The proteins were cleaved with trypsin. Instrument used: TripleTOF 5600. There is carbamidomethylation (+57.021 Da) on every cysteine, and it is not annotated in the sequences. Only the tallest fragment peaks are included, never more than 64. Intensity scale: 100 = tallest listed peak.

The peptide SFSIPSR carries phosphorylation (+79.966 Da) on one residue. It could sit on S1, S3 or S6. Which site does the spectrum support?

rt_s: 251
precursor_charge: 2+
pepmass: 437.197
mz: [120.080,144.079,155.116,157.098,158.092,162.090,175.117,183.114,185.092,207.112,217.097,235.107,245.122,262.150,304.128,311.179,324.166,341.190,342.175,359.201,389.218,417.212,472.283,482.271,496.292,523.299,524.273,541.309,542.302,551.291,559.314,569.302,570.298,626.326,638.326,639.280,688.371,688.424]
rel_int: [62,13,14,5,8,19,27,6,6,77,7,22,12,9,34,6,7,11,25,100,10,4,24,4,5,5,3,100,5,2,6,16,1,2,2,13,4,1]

S3 fits b2 at 235.107 and y5 at 639.280; the alternative, S1, fails to. Localization to S3 is in line with y2 at 262.150, y3 at 359.201 and y4 at 472.283; localization to S6 is not. Modified at S3: SFS[Phospho]IPSR.

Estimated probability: 0.99
Ion assignments:
175.117	y1
262.150	y2
359.201	y3
472.283	y4
639.280	y5
235.107	b2
158.092	y1-NH3
245.122	y2-NH3
341.190	y3-H2O
342.175	y3-NH3
541.309	y5-H3PO4
688.371	y6-H3PO4
217.097	b2-H2O
304.128	b3-H3PO4
417.212	b4-H3PO4
207.112	a2
185.092	internal PS
120.080	immonium F